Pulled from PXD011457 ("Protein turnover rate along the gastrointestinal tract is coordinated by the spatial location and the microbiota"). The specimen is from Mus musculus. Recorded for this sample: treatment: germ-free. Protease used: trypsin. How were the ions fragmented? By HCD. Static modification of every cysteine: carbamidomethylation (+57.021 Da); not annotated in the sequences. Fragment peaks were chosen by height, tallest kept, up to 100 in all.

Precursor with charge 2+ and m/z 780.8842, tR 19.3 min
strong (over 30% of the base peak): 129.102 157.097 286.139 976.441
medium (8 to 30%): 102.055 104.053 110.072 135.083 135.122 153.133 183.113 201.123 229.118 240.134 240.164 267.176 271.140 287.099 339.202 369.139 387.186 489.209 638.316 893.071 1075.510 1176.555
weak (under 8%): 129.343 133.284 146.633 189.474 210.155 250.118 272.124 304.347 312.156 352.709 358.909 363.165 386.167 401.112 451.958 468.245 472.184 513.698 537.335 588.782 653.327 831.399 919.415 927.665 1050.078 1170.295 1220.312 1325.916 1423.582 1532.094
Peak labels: 153.133 [y1 +K[+6.0201]], 210.155 [y2 +G], 267.176 [y3 +G], 919.415 [y8], 976.441 [y9 +G], 1075.510 [y10 +V], 1176.555 [y11 +T], 588.782 [y11++], 638.316 [y12++ +V], 157.097 [b2 +GV], 286.139 [b3 +E], 135.122 [y1-H2O], 468.245 [b5-H2O], 129.102 [a2], 183.113 [int(VT-H2O)], 201.123 [int(VT)], 229.118 [int(VE)], 102.055 [E immonium], 110.072 [H immonium]
Plausible peptides:
#1 GVEVTVGHEQEEGGK[+6.0201]: 0.99
Elemental formula: C58[13C]6H103N19O26
Precursor mass error: +1.0 ppm
Bond coverage: 9 of 14
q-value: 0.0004
Observed mass: 1559.754 Da